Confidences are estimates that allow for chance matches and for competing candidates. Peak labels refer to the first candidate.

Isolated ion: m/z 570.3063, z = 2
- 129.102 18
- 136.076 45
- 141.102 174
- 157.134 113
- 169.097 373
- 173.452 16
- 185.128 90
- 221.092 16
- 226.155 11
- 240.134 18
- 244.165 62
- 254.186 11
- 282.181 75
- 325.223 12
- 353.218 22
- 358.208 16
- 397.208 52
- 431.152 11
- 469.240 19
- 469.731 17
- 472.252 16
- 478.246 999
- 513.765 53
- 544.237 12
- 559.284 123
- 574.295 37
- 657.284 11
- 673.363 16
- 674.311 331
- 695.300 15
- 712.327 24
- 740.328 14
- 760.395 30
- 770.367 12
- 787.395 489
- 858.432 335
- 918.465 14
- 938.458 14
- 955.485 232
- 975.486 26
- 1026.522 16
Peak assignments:
129.102 y1-18
141.102 int(AP-28)
157.134 a2
169.097 int(AP)
185.128 b2
226.155 y2-18
240.134 int(APA)
244.165 y2
254.186 a3
282.181 b3
325.223 a4
353.218 b4
358.208 y3
397.208 int(PAID)
431.152 int(DSNN)
469.240 y9-18^2
469.731 y9-17^2
472.252 y4
478.246 y9^2
513.765 y10^2
559.284 y5
657.284 y6-17
674.311 y6
770.367 y7-17
787.395 y7
858.432 y8
938.458 y9-17
955.485 y9
975.486 b10-18
1026.522 y10
Candidates, best first:
1. IAPAIDSNNPK: very strong
Modifications: none; Calculated monoisotopic mass: 1138.5982 Da; Error: -0.2 ppm; From protein: Beta sliding clamp (dnaN, A0AA86AKS2); Protein positions: 141-151; Organism: Sulfurospirillum multivorans; Stretches of unproven order: P10-K11
Probably mixed in: YGGTSVGNVER [z=2] - b2 221.092, y5 574.295, y6 673.363, y7 760.395, y9 918.465

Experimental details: Species listed for the study: Sulfurospirillum multivorans and Sulfurospirillum cavolei NBRC 109482. Conditions of this sample: material: cells; extract: crude extract, short SDS gel cleanup. Protein digestion was performed with trypsin. Instrument = Orbitrap Fusion; fragmentation = HCD.